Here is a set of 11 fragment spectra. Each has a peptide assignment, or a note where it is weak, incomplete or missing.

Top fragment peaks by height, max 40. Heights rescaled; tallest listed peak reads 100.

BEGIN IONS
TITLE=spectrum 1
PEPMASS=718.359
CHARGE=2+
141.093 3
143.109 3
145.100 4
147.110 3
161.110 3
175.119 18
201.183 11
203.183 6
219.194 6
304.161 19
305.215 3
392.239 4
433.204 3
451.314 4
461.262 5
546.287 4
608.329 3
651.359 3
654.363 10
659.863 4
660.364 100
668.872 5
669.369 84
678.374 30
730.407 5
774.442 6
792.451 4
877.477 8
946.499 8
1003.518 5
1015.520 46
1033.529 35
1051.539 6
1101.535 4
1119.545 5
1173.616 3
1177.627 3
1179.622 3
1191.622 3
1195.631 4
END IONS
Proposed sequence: [iTRAQ8plex]-SS[Phospho]FALLEER
ID confidence: 0.95
Calculated monoisotopic mass: 1434.7063 Da
Explained intensity: 35%
Observed mass: 1434.703 Da
Order not fixed by the main ion series: S1-S2, A4-L5
Matched peaks: y1 = 175.119, y2 = 304.161, cleaved tag = 305.215, y3 = 433.204, b2-H3PO4 = 461.262, y4 = 546.287, b3-H3PO4 = 608.329, precursor-H3PO4^2 = 669.369, y6 = 730.407, b5-H3PO4 = 792.451, y7 = 877.477, y8-H3PO4 = 946.499, b6 = 1003.518

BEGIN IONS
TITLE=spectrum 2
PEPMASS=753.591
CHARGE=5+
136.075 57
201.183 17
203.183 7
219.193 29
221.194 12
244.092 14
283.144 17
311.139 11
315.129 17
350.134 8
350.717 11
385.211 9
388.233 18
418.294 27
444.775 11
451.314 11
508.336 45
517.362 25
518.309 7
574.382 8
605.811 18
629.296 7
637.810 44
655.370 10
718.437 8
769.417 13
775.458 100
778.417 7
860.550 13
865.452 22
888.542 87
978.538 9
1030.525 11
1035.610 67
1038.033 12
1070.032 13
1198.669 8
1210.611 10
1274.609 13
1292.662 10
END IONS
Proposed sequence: [iTRAQ8plex]-LVGSGGIFYADQLSTDK[iTRAQ8plex]EPM[Oxidation]GGFNM[Oxidation]GK[iTRAQ8plex]
ID confidence: 0.90
Close rivals: [iTRAQ8plex]-LVGSGGIFYADQLSTDK[iTRAQ8plex]EP[Oxidation]MGGFNM[Oxidation]GK[iTRAQ8plex] (0.10)
Localization is not certain.
Calculated monoisotopic mass: 3762.9365 Da
Explained intensity: 82%
Observed mass: 3762.919 Da
Order not fixed by the main ion series: S4-G5, A10-L13, S14-E18, P19-M20, G21-F23
Matched peaks (top candidate): imm Y = 136.075, internal DQ = 244.092, internal FY-CO = 283.144, internal FY = 311.139, internal ADQ = 315.129, internal YAD = 350.134, y4^2 = 385.211, b1 = 418.294, y1 = 451.314, y2 = 508.336, b2 = 517.362, b3 = 574.382, y9-CH4SO^2 = 605.811, y9-NH3^2 = 629.296, y9^2 = 637.810, y3 = 655.370, b5 = 718.437, y4 = 769.417, b6 = 775.458, internal TDK[iTRAQ8plex]E = 778.417, a7 = 860.550, b7 = 888.542, y7 = 1030.525, b8 = 1035.610, y14-CH4SO^2 = 1038.033, y14^2 = 1070.032, b9 = 1198.669, y9-CH4SO = 1210.611, y9 = 1274.609

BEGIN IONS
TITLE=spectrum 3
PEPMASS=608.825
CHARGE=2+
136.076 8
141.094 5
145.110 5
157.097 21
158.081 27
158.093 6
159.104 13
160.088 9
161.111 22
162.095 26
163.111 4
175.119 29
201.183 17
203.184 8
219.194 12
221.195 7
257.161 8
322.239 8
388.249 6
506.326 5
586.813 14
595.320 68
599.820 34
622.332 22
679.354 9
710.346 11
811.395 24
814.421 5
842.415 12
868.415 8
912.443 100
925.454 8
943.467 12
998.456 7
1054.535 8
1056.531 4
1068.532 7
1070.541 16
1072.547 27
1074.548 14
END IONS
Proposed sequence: [iTRAQ8plex]-TTDGYTVR
ID confidence: 0.99
Calculated monoisotopic mass: 1215.6402 Da
Explained intensity: 39%
Observed mass: 1215.635 Da
Order not fixed by the main ion series: none
Matched peaks: imm Y = 136.076, y1-NH3 = 158.093, y1 = 175.119, y2-NH3 = 257.161, y5 = 595.320, precursor-H2O^2 = 599.820, b3 = 622.332, b4 = 679.354, y6 = 710.346, y7 = 811.395, a5 = 814.421, b5 = 842.415, b6-H2O = 925.454, b6 = 943.467

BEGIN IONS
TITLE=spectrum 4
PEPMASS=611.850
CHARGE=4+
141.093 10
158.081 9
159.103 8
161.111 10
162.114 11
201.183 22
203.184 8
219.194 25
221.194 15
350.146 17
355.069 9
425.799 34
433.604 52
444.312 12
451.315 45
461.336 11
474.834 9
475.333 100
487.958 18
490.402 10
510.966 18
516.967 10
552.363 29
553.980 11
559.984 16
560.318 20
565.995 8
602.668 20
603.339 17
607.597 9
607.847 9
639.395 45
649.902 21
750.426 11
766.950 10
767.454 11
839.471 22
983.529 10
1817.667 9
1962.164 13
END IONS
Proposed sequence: [iTRAQ8plex]-LK[iTRAQ8plex]VPHDYSEQSTK[iTRAQ8plex]
ID confidence: 0.99
Calculated monoisotopic mass: 2443.3839 Da
Explained intensity: 66%
Observed mass: 2443.371 Da
Order not fixed by the main ion series: L1-K2, P4-D6
Matched peaks: internal PHD = 350.146, b2^2 = 425.799, b6^3 = 433.604, y1 = 451.315, b3^2 = 475.333, b7^3 = 487.958, b8^3 = 516.967, y2 = 552.363, b9^3 = 559.984, b9^3+i = 560.318, b10^3 = 602.668, precursor-NH3^4 = 607.597, precursor-NH3^4+i = 607.847, y3 = 639.395, b6^2 = 649.902, y4-NH3 = 750.426, y4 = 767.454, b9^2 = 839.471, y6 = 983.529

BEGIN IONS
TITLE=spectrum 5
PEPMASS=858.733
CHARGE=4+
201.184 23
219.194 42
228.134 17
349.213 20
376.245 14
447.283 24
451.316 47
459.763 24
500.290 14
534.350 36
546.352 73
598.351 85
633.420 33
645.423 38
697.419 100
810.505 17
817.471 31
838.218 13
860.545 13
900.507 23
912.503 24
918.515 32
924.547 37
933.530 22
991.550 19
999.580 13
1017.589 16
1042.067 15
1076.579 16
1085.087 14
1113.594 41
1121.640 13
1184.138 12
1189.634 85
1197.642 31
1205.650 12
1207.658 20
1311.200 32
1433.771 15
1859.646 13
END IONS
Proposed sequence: [iTRAQ8plex]-AAVVGDTVGDPFK[iTRAQ8plex]DTSGPALNIVM[Oxidation]K[iTRAQ8plex] selected as M+1
ID confidence: 0.99
Calculated monoisotopic mass: 3429.8946 Da
Explained intensity: 82%
Observed mass: 3430.903 Da (M+1 peak)
Order not fixed by the main ion series: G5-D6, G9-D10, P11-F12, D14-S16, P18-A19
Matched peaks: internal LN = 228.134, y3^2 = 349.213, b1 = 376.245, b2 = 447.283, y1 = 451.316, y2-CH4SO = 534.350, b3 = 546.352, y2 = 598.351, y3-CH4SO = 633.420, b4 = 645.423, y3 = 697.419, y4 = 810.505, b6 = 817.471, y5-CH4SO = 860.545, b7-H2O = 900.507, b7 = 918.515, y5 = 924.547, b13^2 = 933.530, y13^2 = 999.580, b8 = 1017.589, b16-NH3^2 = 1076.579, b16^2 = 1085.087, b17^2 = 1113.594, y15^2 = 1121.640, b10 = 1189.634, b19^2 = 1197.642, y17^2 = 1207.658, b21^2 = 1311.200, b12 = 1433.771

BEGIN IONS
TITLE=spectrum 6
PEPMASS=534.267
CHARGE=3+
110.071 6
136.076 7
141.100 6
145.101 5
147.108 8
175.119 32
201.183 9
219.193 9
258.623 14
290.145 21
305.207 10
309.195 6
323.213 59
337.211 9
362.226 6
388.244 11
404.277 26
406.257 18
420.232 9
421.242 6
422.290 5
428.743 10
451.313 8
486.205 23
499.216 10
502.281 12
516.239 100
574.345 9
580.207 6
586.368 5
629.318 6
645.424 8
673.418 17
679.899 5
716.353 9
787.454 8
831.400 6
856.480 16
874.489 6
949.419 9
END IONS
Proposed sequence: [iTRAQ8plex]-TVS[Phospho]VNSIPEDR
ID confidence: 0.95
Calculated monoisotopic mass: 1599.7812 Da
Explained intensity: 47%
Observed mass: 1599.779 Da
Order not fixed by the main ion series: V2-N5, P8-E9
Matched peaks: y1 = 175.119, y4^2 = 258.623, y2 = 290.145, cleaved tag = 305.207, b1 = 406.257, y4-NH3 = 499.216, y4 = 516.239, b3-H3PO4 = 574.345, y5 = 629.318, b4-H3PO4 = 673.418, y6 = 716.353, b5-H3PO4 = 787.454, b6-H3PO4 = 874.489

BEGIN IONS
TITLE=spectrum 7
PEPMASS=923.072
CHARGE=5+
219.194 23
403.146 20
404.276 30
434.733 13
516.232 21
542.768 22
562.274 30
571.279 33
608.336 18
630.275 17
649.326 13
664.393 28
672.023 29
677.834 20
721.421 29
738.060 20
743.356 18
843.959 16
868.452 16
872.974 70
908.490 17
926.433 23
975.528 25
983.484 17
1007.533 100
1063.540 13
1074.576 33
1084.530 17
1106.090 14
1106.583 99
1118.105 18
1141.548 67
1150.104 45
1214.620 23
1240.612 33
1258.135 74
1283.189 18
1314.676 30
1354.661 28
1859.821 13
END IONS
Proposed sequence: unknown
Observed mass: 4610.324 Da

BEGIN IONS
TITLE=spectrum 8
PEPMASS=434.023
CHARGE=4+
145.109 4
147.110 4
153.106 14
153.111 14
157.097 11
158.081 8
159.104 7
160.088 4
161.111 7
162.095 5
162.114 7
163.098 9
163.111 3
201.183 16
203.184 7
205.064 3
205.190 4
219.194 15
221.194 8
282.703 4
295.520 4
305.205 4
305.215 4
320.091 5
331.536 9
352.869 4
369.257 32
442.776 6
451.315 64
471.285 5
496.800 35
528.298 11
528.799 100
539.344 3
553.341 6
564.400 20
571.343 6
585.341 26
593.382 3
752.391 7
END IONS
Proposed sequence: [iTRAQ8plex]-K[iTRAQ8plex]M[Oxidation]GDLLK[iTRAQ8plex]
ID confidence: 0.99
Calculated monoisotopic mass: 1732.0685 Da
Explained intensity: 53%
Observed mass: 1732.063 Da
Order not fixed by the main ion series: none
Matched peaks: internal M[Oxidation]G = 205.064, y2^2 = 282.703, cleaved tag = 305.215, internal M[Oxidation]GD = 320.091, b1^2 = 369.257, b2^2 = 442.776, y1 = 451.315, b3^2 = 471.285, b4^2 = 528.799, y2 = 564.400, b5^2 = 585.341

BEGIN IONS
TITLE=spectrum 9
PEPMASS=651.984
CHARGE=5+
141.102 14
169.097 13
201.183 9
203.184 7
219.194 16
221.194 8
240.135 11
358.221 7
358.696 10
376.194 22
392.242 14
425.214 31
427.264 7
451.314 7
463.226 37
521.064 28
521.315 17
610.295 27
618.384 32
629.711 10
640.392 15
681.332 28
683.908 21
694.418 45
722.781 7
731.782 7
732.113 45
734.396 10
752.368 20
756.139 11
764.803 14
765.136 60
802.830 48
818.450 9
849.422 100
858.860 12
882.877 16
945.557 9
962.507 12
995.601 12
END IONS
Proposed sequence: [iTRAQ8plex]-SPSSALK[iTRAQ8plex]SPANK[iTRAQ8plex]LVIPAAFSGGSR selected as M+1
ID confidence: 0.80
Close rivals: [iTRAQ8plex]-SPSSALK[iTRAQ8plex]SPAN[Deamidated]K[iTRAQ8plex]LVIPAAFSGGSR (0.20)
Deamidation and a 13C precursor both add about 1 Da.
Observed mass: 3254.884 Da (M+1 peak)
Matched peaks (top candidate): internal PA-CO = 141.102, internal PA = 169.097, internal PAA = 240.135, y4 = 376.194, b1 = 392.242, y9^2 = 425.214, y5 = 463.226, y6 = 610.295, internal ANK[iTRAQ8plex] = 618.384, b7^2 = 640.392, y7 = 681.332, b8^2 = 683.908, b12^3 = 694.418, b13^3 = 732.113, b5 = 734.396, y8 = 752.368, b14^3 = 765.136, b15^3 = 802.830, y9 = 849.422, b17^3 = 858.860, y10 = 962.507

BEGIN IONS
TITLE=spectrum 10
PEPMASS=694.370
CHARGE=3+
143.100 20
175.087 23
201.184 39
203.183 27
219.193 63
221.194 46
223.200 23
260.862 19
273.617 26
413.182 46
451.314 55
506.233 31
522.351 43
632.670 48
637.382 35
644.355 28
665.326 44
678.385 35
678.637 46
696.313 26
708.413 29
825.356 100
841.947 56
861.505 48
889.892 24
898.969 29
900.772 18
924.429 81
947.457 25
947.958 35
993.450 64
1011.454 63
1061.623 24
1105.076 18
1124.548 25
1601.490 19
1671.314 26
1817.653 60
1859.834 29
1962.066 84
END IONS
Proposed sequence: unidentified
Observed mass: 2080.088 Da

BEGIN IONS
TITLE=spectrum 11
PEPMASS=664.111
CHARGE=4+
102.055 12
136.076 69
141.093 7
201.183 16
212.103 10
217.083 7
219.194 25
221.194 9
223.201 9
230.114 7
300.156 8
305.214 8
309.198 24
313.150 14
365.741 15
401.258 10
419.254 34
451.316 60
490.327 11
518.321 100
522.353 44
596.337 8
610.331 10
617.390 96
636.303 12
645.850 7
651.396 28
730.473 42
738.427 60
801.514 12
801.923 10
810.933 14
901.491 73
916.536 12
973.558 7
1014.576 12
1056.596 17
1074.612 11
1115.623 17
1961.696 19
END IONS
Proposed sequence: [iTRAQ8plex]-NVVLADGTYATQTIYSEAK[iTRAQ8plex] selected as M+1
ID confidence: 0.95
Calculated monoisotopic mass: 2651.4268 Da
Explained intensity: 79%
Observed mass: 2652.415 Da (M+1 peak)
Order not fixed by the main ion series: Y9-Q12
Matched peaks: imm E = 102.055, imm Y = 136.076, internal TQ-H2O = 212.103, internal SE = 217.083, internal TQ = 230.114, internal LAD = 300.156, cleaved tag = 305.214, b1 = 419.254, y1 = 451.316, a2 = 490.327, b2 = 518.321, y2 = 522.353, b3 = 617.390, y3 = 651.396, b4 = 730.473, y4 = 738.427, b5 = 801.514, y5 = 901.491, b6 = 916.536, b7 = 973.558, y6 = 1014.576, b8-H2O = 1056.596, b8 = 1074.612, y7 = 1115.623

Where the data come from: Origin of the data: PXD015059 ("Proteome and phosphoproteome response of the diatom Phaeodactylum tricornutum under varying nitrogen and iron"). The analysed material came from Phaeodactylum tricornutum. MS instrument: LTQ Orbitrap Velos.